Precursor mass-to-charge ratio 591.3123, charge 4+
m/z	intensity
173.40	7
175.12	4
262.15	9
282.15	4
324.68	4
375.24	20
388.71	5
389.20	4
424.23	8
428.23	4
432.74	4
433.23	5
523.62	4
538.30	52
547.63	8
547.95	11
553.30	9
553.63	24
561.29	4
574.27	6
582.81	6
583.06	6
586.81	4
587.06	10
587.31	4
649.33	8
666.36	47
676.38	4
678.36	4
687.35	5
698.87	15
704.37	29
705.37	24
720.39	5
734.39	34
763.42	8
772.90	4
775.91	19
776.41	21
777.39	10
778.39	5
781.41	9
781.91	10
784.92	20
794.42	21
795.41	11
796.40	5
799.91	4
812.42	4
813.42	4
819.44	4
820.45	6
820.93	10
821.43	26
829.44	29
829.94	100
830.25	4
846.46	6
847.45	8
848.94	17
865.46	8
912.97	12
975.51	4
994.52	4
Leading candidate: KQNGYIPGVRPGQ(deam)ATQQYLSR (prob. 90%)
Chemical formula: C103H164N32O32 | Monoisotopic mass: 2361.2189 Da | Error: +0.5 ppm | Organism: Ferrimicrobium acidiphilum | Order not shown by the fragments: K1-G4, Y5-I6, G8-Q13
Annotated peaks: y(1) (175.12), y(2) (262.15), y(3) (375.24), y(4) (538.30), y(5) (666.36), y(6) (794.42), y(14)++ (781.41), y(15)++ (829.94), y(15)+++ (553.63), b(4) (428.23), b(6) (704.37), b(13)++ (698.87), b(14)++ (734.39), b(15)++ (784.92), b(15)+++ (523.62), b(16)++ (848.94), b(17)++ (912.97), y(5)-NH3 (649.33), y(5)-H2O++ (324.68), y(6)-H2O (776.41), y(6)-NH3 (777.39), y(6)-H2O++ (388.71), y(6)-NH3++ (389.20), y(14)-NH3++ (772.90), y(15)-H2O++ (820.93), y(15)-NH3++ (821.43), b(5)-NH3 (574.27), b(6)-NH3 (687.35), b(15)-H2O++ (775.91), a(6) (676.38), precursor-H2O++++ (586.81), precursor-H2O++++ isotope (587.06), precursor-H2O++++ 2nd isotope (587.31), y(14)++ isotope (781.91)

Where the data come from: Source organism: Ferrimicrobium acidiphilum DSM 19497. Digest: trypsin. Mass spectrometer Orbitrap Fusion, fragmentation HCD.